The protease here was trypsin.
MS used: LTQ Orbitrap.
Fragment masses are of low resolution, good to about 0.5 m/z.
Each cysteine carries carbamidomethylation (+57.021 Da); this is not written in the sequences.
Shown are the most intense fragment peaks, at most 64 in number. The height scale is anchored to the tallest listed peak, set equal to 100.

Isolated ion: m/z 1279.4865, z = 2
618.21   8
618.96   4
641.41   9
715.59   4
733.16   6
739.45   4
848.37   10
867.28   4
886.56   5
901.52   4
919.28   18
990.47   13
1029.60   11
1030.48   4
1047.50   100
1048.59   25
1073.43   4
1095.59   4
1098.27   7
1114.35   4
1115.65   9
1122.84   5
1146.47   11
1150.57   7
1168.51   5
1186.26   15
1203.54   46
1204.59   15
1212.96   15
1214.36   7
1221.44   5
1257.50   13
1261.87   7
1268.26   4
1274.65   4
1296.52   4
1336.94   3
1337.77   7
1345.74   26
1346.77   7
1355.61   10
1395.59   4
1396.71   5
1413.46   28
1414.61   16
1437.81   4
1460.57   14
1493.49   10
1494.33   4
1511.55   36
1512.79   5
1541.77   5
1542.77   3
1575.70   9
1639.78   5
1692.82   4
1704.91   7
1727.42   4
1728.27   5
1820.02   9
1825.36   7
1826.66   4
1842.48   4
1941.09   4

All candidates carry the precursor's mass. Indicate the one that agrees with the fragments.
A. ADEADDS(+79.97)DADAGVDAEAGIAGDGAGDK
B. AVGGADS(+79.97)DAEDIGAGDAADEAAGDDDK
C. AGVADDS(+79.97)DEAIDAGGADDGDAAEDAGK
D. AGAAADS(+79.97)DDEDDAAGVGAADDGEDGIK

It's D: AGAAADS(+79.97)DDEDDAAGVGAADDGEDGIK. The number of matched b and y ions is 4 for A, 0 for B, 0 for C and 22 for D.

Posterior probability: 0.99
Fragment ions:
618.21 y6
641.41 b8-H3PO4
733.16 y7
848.37 y8
919.28 y9
990.47 y10
1029.60 y11-H2O
1047.50 y11
1048.59 y11 M+1
1095.59 y23-H3PO4++
1098.27 b11
1146.47 y12
1186.26 b13-H3PO4
1203.54 y13
1204.59 y13 M+1
1257.50 b14-H3PO4
1274.65 y14
1345.74 y15
1346.77 y15 M+1
1355.61 b14
1413.46 b16-H3PO4
1414.61 b16-H3PO4 M+1
1460.57 y16
1493.49 b16-H2O
1494.33 b16-H2O M+1
1511.55 b16
1541.77 b18-H3PO4
1542.77 b18-H3PO4 M+1
1575.70 y17
1639.78 b18
1692.82 b19-H2O
1704.91 y18
1820.02 y19